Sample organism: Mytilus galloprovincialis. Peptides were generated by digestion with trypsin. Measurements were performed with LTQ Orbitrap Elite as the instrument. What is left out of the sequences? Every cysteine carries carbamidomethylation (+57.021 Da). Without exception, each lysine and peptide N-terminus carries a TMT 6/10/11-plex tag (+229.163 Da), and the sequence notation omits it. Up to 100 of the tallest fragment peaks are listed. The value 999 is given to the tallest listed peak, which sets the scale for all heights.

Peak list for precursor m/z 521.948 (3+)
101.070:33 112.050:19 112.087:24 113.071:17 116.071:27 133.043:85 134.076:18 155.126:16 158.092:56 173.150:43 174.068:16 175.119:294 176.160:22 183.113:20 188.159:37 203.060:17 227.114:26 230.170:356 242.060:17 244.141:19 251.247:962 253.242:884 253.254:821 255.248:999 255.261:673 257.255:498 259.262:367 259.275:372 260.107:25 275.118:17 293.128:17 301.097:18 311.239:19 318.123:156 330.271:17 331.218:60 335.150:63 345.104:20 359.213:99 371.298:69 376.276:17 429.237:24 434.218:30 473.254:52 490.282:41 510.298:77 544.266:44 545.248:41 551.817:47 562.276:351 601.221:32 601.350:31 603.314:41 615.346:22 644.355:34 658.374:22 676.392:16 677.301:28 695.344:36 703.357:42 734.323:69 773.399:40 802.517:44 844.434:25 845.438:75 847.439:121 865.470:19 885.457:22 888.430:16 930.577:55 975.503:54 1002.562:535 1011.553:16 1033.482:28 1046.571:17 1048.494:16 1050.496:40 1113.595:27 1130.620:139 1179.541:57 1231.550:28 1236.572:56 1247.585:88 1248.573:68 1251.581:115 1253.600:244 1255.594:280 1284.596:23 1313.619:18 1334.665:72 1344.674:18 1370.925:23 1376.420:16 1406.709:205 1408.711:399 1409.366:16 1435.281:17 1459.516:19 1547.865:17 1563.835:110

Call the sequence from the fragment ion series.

The neutral mass is 1562.822 Da for the 3+ precursor at m/z 521.948.

y series, C-terminal end first, starting from the mass of water plus a proton (19.018):
y1 175.119: +156.101 = R
y2 335.150: +160.031 = C(+57.02)
y3 434.218: +99.068 = V
y4 562.276: +128.058 = Q
y5 677.301: +115.025 = D
y6 734.323: +57.022 = G
Intact peptide (MH+) less the final y ion: 829.51 = an open gap

Beginning at a proton (1.007), read the b ions from the N-terminus:
b1 359.213: +358.206 = E with the terminal +229.16
b2 473.254: +114.041 = N
b 1002.562: +529.308 = an open gap
b 1130.620: +128.058 = Q
Taking water and the last b ion from MH+ leaves 415.20 = an open gap

Between the cleavages of b 473.254 and y 734.323, by the precursor mass: 357.26 = K(+229.16)

Peptide: ENKGDQVCR | calculated mass: 1562.824 Da.

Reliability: very high
Ions assigned: y1 175.119 | y2 335.150 | y3 434.218 | y4 562.276 | y5 677.301 | y6 734.323 | y8^2 603.314 | b1 359.213 | b2 473.254 | b5 1002.562 | b6 1130.620 | b7^2 615.346 | y1-17 158.092 | y2-17 318.123 | y4-18 544.266 | y4-17 545.248 | b6-17 1113.595 | a1 331.218 | a3 802.517 | prec 1563.835 | Q immonium 101.070 | R-17 immonium 112.087 | C(cam) immonium 133.043 | cleaved tag 230.170